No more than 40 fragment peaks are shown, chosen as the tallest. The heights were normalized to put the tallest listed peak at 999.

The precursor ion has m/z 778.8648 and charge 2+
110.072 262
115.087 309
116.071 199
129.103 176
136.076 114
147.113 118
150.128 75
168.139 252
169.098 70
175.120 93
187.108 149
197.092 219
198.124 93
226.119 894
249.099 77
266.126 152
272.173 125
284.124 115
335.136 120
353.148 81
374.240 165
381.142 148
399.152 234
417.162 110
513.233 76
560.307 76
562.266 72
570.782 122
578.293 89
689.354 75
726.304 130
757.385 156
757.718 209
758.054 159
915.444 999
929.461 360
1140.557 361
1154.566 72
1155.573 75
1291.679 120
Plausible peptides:
  E(+14.02)ASDPQPEEADGGLK (40%)
Precursor neutral mass: 1555.715 Da
Marked peaks: {"116.071": "a1", "129.103": "y1-H2O", "147.113": "y1", "187.108": "a2", "197.092": "b2-H2O", "198.124": "int PQ-CO", "226.119": "int PQ", "284.124": "b3-H2O", "374.240": "y4", "399.152": "b4-H2O", "417.162": "b4", "560.307": "y6", "562.266": "y11-NH3²⁺", "570.782": "y11²⁺", "689.354": "y7", "915.444": "y9", "1140.557": "y11"}

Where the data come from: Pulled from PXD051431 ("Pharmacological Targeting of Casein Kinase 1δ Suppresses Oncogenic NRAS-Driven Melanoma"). Biological source: Homo sapiens. Recorded for this sample: strain: SK-MEL-103; material: cells; treatment: bait: FLAG-S-NRAS Q61R; extract: tandem affinity purification (anti-FLAG then S-protein). Peptides were generated by digestion with trypsin. Acquisition details: instrument Q Exactive, fragmentation HCD.